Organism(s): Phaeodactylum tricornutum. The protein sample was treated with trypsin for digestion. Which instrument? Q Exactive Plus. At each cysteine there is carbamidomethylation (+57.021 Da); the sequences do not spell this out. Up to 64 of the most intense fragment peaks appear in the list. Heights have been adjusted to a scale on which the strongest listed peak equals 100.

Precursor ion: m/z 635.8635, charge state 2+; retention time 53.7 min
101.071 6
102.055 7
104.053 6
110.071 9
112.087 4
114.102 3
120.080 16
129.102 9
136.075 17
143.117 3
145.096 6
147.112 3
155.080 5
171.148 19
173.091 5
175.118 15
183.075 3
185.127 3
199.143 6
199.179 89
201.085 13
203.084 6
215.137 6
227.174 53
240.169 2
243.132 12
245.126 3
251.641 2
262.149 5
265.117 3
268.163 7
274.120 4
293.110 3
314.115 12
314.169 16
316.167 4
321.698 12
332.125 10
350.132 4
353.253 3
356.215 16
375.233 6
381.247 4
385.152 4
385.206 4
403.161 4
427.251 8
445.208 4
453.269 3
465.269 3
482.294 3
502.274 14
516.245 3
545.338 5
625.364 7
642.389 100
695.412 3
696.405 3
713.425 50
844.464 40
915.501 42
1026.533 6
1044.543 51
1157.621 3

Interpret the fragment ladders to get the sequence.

Converting the precursor at m/z 635.8635 (2+) to neutral mass gives 1269.712 Da.

y ladder as read from the C-terminus, with water plus a proton (19.018) as the base:
y1 175.118: +156.100 = R
y2 262.149: +87.031 = S
y3 375.233: +113.084 = L/I
y5 545.338: +170.105 = a mass that would fit A + V, or G + L/I
y6 642.389: +97.051 = P
y7 713.425: +71.036 = A
y8 844.464: +131.039 = M
y9 915.501: +71.037 = A
y10 1044.543: +129.042 = E
y11 1157.621: +113.078 = L/I
Difference between MH+ and the last y ion: 113.10 = L/I

From the N-terminus, the b series, with one proton (1.007) as its origin:
b2 227.174: +226.167 = tentatively L/I + L/I
b3 356.215: +129.041 = E
b4 427.251: +71.036 = A

So far the sequence reads LLEAMAP[170.105]LSR, with masses in place of the unread parts. Mass does not tell L from I, so L stands for either.

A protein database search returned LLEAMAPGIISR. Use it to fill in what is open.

170.105 = GI (calculated 170.106)
Peptide mass: 1269.711 Da (calculated).

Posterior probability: 0.99
Annotation:
immonium E 102.055
immonium M 104.053
immonium R-NH3 112.087
PG internal 155.080
EA-CO internal 173.091
y1 175.118
EA-H2O internal 183.075
a2 199.179
EA internal 201.085
AM internal 203.084
LE-CO internal 215.137
b2 227.174
LE internal 243.132
y2 262.149
PGI internal 268.163
AMA internal 274.120
EAM-H2O internal 314.115
LEA internal 314.169
y6++ 321.698
EAM internal 332.125
b3 356.215
y3 375.233
PGII internal 381.247
EAMA internal 403.161
b4 427.251
LEAM internal 445.208
y5 545.338
y6-NH3 625.364
y6 642.389
y7-H2O 695.412
y7-NH3 696.405
y7 713.425
y8 844.464
y9 915.501
y10-H2O 1026.533
y10 1044.543
y11 1157.621